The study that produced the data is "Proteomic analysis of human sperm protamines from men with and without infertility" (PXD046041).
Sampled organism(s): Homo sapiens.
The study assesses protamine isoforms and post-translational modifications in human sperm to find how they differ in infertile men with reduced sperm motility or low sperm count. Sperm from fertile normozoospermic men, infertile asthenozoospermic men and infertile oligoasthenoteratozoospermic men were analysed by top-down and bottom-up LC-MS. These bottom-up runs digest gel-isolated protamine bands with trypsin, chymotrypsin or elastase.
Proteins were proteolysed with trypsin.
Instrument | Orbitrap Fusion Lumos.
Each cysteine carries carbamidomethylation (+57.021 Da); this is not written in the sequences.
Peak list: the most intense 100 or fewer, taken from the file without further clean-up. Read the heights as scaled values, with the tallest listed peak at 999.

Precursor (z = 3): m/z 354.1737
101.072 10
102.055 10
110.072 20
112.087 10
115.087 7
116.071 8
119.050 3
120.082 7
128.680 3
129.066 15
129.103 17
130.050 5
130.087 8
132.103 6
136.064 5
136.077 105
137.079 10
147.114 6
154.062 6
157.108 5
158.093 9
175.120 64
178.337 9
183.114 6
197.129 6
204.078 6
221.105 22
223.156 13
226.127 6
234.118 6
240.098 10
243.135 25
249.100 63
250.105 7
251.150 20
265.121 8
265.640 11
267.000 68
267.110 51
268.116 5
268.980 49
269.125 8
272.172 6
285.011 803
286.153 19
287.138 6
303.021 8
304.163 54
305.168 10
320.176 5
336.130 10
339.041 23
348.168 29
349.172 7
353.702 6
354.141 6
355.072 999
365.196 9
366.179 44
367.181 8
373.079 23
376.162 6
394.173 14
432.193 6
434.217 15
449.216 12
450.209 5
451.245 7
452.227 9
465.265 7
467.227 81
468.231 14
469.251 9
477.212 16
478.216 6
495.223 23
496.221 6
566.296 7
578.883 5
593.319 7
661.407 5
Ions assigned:
mz,ion
175.12,y1
304.16,y2
467.23,y3
234.12,y3^2
566.30,y4
267.11,b2
366.18,b3
495.22,b4
157.11,y1-H2O
158.09,y1-NH3
286.15,y2-H2O
287.14,y2-NH3
449.22,y3-H2O
249.10,b2-H2O
477.21,b4-H2O
102.06,a1
110.07,H immonium
112.09,R-NH3 immonium
136.08,Y immonium
137.08,Y immonium isotope
250.11,b2-H2O isotope
268.12,b2 isotope
305.17,y2 isotope
367.18,b3 isotope
468.23,y3 isotope
478.22,b4-H2O isotope
Putative peptide: EHVEVYER
Estimated confidence: 0.99
Monoisotopic mass: 1059.4985 Da
Matched intensity: 22%
Bond coverage: 6 of 7
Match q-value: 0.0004
Neutral mass: 1059.499 Da
Termini: one end was not made by the enzyme
Residues the ladder does not order: E1-H2